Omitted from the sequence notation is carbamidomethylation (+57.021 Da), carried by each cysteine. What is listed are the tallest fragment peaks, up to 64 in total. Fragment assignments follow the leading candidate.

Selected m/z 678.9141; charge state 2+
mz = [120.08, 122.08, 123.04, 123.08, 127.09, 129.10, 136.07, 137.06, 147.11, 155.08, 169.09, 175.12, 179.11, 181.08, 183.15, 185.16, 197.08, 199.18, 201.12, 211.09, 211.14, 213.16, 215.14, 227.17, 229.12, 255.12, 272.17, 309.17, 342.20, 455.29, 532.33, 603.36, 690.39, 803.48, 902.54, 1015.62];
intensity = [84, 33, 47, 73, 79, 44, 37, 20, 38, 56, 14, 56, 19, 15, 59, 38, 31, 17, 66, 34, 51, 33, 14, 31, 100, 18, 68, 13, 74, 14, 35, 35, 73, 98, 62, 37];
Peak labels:
imm(F) 120.08
y_1 175.12
int(VL-CO) 185.16
int(LL-CO) 199.18
a_2 201.12
int(VL) 213.16
int(LL) 227.17
b_2 229.12
b_3 342.20
b_4 455.29
y_4 532.33
y_5 603.36
y_6 690.39
y_7 803.48
y_8 902.54
y_9 1015.62
Peptide: EVLLVLSAPFLR - 0.99
Mods: none | Elemental formula: C65H109N15O16 | Monoisotopic mass: 1355.8177 Da | Intensity explained: 53% | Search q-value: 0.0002 | Protein match: TBC1 domain family member 4 (Tbc1d4, D3ZGN0) | Species: Rattus norvegicus | Measured neutral mass: 1355.814 Da | Residues the ladder does not order: E1-V2, P9-L11

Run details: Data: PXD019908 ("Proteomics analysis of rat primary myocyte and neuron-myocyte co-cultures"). Biological source: Rattus norvegicus. For digestion, trypsin was used. Data were collected on Q Exactive.